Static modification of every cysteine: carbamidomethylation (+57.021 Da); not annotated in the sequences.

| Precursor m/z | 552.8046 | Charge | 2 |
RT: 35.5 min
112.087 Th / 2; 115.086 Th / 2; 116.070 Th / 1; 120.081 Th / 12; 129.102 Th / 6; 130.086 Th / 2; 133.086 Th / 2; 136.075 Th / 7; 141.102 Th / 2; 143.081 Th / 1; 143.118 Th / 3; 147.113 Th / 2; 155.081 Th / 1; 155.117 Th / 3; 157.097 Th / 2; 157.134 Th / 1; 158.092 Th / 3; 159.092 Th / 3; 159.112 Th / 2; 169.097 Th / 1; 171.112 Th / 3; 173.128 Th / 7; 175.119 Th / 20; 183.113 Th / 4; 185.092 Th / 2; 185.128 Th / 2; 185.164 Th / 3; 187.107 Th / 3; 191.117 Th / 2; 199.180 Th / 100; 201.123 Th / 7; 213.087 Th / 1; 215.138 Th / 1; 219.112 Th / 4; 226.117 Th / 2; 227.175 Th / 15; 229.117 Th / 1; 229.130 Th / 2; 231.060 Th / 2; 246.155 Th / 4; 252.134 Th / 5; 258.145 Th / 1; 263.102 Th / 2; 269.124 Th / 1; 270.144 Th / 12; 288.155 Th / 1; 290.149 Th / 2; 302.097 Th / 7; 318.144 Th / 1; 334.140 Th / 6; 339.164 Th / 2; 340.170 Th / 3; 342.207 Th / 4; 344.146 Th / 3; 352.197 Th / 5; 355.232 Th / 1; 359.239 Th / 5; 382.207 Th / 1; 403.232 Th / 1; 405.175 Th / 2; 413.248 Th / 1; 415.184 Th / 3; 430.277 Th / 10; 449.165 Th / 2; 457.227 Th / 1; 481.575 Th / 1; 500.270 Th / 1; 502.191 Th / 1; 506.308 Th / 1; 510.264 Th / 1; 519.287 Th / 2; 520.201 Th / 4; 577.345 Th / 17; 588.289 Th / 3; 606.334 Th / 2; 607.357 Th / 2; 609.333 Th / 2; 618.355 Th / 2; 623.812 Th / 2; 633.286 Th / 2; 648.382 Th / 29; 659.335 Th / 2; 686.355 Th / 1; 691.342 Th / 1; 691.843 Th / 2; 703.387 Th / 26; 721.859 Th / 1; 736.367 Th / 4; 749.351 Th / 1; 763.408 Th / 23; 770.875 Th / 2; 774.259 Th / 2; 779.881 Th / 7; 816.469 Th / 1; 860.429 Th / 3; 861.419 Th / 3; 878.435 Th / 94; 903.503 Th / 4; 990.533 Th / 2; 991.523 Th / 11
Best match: LIDDAFALAR
Confidence in the match: confident, 99%
Modified residues: none
Precursor error: -2.6 ppm
Matched intensity: 67%
From protein: Glutamyl aminopeptidase (ENPEP, Q07075)
Protein's organism: Homo sapiens
Labelled peaks: y(1) = 175.119, y(2) = 246.155, y(3) = 359.239, y(4) = 430.277, y(5) = 577.345, y(6) = 648.382, y(7) = 763.408, y(7)^2+ = 382.207, y(8) = 878.435, y(9) = 991.523, b(2) = 227.175, b(4) = 457.227, y(1)-NH3 = 158.092, y(2)-NH3 = 229.130, y(4)-NH3 = 413.248, y(8)-H2O = 860.429, a(2) = 199.180, internal AL-CO = 157.134, internal AL = 185.128, internal AF-CO = 191.117, internal ID-CO = 201.123, internal AF = 219.112, internal ID = 229.117, internal DD = 231.060, internal AFA = 290.149, internal DDA = 302.097, internal DAF = 334.140, internal IDD = 344.146, internal AFAL = 403.232, internal DAFA = 405.175, internal IDDA = 415.184, internal DDAF = 449.165, R-NH3 immonium = 112.087, F immonium = 120.081

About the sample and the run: The origin of the sample is Homo sapiens. The sample: material: urine; clinical group: healthy; extract: protein fraction (ultrafiltration retentate, digested); fraction: fraction 3-5; method: LC-MS/MS, Q Exactive. For these spectra the fragmentation method was HCD.